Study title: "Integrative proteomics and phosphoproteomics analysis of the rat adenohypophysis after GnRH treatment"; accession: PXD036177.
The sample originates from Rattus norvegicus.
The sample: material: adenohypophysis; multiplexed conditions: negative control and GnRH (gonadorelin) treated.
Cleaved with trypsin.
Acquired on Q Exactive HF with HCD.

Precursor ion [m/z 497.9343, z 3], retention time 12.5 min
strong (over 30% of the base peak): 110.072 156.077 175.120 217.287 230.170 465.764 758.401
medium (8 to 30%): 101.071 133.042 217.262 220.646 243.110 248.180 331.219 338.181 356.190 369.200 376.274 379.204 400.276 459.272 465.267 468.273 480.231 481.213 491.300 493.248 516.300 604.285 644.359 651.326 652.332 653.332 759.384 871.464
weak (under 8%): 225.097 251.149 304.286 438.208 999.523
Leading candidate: [TMT6plex]-TQGQNIQHLSH [high, 99%]
Formula: C60[13C]4H103N20[15N]O20 | Monoisotopic mass: 1490.7793 Da | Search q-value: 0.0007 | Specificity: one end was not made by the enzyme | Order not shown by the fragments: I6-Q7
Marked peaks: imm(Q) at 101.071 | imm(H) at 110.072 | y1 at 156.077 | y2-H2O at 225.097 | intact tag at 230.170 | y2 at 243.110 | internal HL at 251.149 | b1 at 331.219 | y3-H2O at 338.181 | y3 at 356.190 | b2 at 459.272 | y4 at 493.248 | b3 at 516.300 | y5-NH3 at 604.285 | b4 at 644.359 | b5 at 758.401